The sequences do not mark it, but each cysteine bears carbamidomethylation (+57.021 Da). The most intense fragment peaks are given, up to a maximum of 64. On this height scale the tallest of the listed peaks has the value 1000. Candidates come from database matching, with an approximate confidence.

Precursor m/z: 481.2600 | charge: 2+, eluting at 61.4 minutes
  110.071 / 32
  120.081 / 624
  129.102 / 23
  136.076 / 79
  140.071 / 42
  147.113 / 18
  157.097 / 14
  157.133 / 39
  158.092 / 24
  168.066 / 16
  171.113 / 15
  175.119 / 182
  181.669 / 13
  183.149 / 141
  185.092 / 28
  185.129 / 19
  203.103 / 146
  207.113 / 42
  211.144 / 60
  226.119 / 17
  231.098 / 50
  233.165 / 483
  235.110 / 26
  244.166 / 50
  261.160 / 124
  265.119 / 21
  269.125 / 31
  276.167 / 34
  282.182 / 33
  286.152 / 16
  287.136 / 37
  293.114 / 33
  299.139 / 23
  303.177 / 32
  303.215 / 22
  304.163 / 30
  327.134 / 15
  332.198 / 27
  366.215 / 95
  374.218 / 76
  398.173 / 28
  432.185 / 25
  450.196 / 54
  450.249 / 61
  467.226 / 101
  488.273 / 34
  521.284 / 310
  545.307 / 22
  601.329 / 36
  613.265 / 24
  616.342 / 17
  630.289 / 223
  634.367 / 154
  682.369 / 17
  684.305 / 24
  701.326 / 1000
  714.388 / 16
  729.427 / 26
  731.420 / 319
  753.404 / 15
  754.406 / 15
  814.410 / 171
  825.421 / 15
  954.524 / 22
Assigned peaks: {"175.119": "y1", "303.177": "y3", "450.249": "y4", "521.284": "y5", "634.367": "y6", "731.420": "y7", "366.215": "y7²⁺", "231.098": "b2", "158.092": "y1-NH3", "286.152": "y3-NH3", "714.388": "y7-NH3", "203.103": "a2", "282.182": "int PLA", "332.198": "int LAF", "120.081": "imm F"}
Candidate peptides:
  TEPLAFAGR [firm]
PTMs: none | Elemental formula: C43H68N12O13 | Calculated mass: 960.5029 Da | Precursor mass error: +2.7 ppm | Bond coverage: 6 of 8 | Order not fixed by the main ion series: T1-E2, A7-G8

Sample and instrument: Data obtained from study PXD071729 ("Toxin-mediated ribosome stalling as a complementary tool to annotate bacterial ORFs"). The sample material stems from Mycobacterium tuberculosis H37Rv. The digesting enzyme was trypsin. The experiment used Orbitrap Eclipse as its mass spectrometer.